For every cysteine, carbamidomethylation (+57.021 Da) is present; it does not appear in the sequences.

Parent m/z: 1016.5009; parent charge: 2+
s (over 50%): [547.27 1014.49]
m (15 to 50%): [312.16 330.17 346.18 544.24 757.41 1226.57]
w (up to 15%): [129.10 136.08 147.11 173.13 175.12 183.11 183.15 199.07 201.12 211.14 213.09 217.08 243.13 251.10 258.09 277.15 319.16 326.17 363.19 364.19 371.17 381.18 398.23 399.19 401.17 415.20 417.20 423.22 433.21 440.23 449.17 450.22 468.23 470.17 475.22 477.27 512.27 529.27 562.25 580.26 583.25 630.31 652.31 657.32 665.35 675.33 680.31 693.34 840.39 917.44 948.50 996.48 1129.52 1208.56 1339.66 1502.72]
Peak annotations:
147.11: y1
363.19: y3
450.22: y4
547.27: y5
757.41: y7
917.44: y8
1014.49: y9
1129.52: y10
1226.57: y11
1339.66: y12
1502.72: y13
201.12: b2
330.17: b3
693.34: b6
129.10: y1-H2O
529.27: y5-H2O
996.48: y9-H2O
1208.56: y11-H2O
183.11: b2-H2O
312.16: b3-H2O
512.27: b5-H2O
675.33: b6-H2O
173.13: a2
665.35: a6
183.15: int LP-CO
199.07: int SE-H2O
211.14: int LP
213.09: int PD
217.08: int SE
243.13: int EL
251.10: int SY
258.09: int PC
277.15: int YL
326.17: int LPD
346.18: int LSY-H2O
364.19: int LSY
371.17: int CPL
401.17: int PSSE
417.20: int SELS
423.22: int LPDP
468.23: int PCPL
470.17: int PDPC
477.27: int LSYL
652.31: int PCPLPS
680.31: int PDPCPL
136.08: Y immonium
Interpretation: ISELSYLPDPCPLPSSEK
Probability: 0.90
Not ruled out: ISESLYLPDPCPLPSSEK 0.10
The order of two neighbouring residues is in doubt.
PTMs: only the fixed ones
Calculated monoisotopic mass: 2030.9871 Da
Explained intensity: 84%
Cleavages seen: 13 of 17
Order not fixed by the main ion series: I1-S2, L4-S5, P12-L13, S16-E17

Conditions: The study covers Spodoptera frugiperda and Trichoplusia ni. Conditions of this sample: strain: Sf21; material: cells; extract: tryptic peptides, high pH reversed-phase prefractionated; method: MaxQuant Andromeda peak list, HCD FTMS. Digestion of the proteins employed trypsin. Charge deconvolution was applied to those fragments whose charge was readable.